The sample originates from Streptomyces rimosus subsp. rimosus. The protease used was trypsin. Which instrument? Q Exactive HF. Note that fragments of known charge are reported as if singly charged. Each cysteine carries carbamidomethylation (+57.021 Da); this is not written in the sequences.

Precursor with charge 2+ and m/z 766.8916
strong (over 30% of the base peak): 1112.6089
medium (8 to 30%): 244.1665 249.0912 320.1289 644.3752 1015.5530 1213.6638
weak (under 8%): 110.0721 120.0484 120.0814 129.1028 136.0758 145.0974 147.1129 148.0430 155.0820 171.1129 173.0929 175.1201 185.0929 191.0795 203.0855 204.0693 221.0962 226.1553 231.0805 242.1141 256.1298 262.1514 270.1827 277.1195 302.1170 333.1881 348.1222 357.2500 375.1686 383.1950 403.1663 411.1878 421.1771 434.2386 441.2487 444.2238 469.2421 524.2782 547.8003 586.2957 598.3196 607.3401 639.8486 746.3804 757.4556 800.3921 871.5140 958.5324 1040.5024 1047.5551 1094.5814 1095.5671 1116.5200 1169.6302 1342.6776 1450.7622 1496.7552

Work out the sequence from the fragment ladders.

The precursor at m/z 766.8916, charge 2+, has a neutral mass of 1531.769 Da.

Starting from water plus a proton (19.018), the y series reads from the C-terminus:
y1 175.1201: +156.1023 = R
y2 262.1514: +87.0313 = S
y3 333.1881: +71.0367 = A
y4 434.2386: +101.0505 = T
y6 644.3752: +210.1366 = tentatively L/I + P, order unknown
y7 757.4556: +113.0804 = L/I
y8 871.5140: +114.0584 = N
y9 958.5324: +87.0184 = S
y10 1015.5530: +57.0206 = G
y11 1112.6089: +97.0559 = P
y12 1213.6638: +101.0549 = T
Difference between MH+ and the last y ion: 319.11 = a gap, not read here

b ions: N-terminus first, starting mass one proton (1.007):
b2 173.0929: +172.0856 = tentatively A + T, order unknown
b3 320.1289: +147.0360 = M(+15.99)
b4 421.1771: +101.0482 = T

Sequence with mass gaps: [172.0856 Da]M[+15.9949]TPGSNL[210.1366 Da]TASR. Read L as L or I.

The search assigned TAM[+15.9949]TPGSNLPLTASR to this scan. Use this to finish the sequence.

TA accounts for the 172.0856 gap (calc. 172.085).
PL accounts for the 210.1366 gap (calc. 210.137).
The whole peptide comes to 1531.766 Da, against 1531.769 measured.

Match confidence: very strong
Explained peaks: 1112.6089 -> y11 | 644.3752 -> y6 | 1213.6638 -> y12 | 320.1289 -> b3 | 1015.5530 -> y10 | 249.0912 -> M[+15.9949]T internal | 175.1201 -> y1 | 221.0962 -> M[+15.9949]T-CO internal | 958.5324 -> y9 | 173.0929 -> b2 | 421.1771 -> b4 | 403.1663 -> b4-H2O | 607.3401 -> y12++ | 871.5140 -> y8 | 1342.6776 -> y13-H2O | 231.0805 -> M[+15.9949]T-H2O internal | 757.4556 -> y7 | 333.1881 -> y3 | 262.1514 -> y2 | 256.1298 -> b3-CH4SO | 469.2421 -> PGSNL internal | 1095.5671 -> y11-NH3 | 434.2386 -> y4 | 145.0974 -> a2 | 1094.5814 -> y11-H2O | 242.1141 -> PGS internal | 547.8003 -> y11-H2O++ | 155.0820 -> b2-H2O | 302.1170 -> b3-H2O | 598.3196 -> y12-H2O++